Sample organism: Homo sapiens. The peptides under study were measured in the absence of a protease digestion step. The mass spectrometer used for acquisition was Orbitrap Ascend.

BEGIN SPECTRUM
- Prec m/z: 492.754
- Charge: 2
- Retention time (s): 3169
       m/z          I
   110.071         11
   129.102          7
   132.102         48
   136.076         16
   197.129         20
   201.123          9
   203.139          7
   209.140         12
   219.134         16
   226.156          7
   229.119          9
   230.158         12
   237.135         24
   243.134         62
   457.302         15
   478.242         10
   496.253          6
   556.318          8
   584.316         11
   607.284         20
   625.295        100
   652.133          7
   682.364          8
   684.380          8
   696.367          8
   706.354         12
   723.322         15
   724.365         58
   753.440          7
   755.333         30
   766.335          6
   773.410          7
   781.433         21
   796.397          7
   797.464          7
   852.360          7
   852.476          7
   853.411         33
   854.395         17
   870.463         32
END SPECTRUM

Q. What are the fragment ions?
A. y1 +L = 132.102, b2 +HV = 237.135, b5 +SAT = 496.253, b6 +E = 625.295, b7 +V = 724.365, b8 +E = 853.411, y2-H2O = 243.134, b5-H2O = 478.242, b6-H2O = 607.284, b7-H2O = 706.354, a2 = 209.140, a7 = 696.367, int. EV-CO = 201.123, int. EV = 229.119, imm. H = 110.071

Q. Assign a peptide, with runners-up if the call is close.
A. HVSATEVEL [confident, 99%]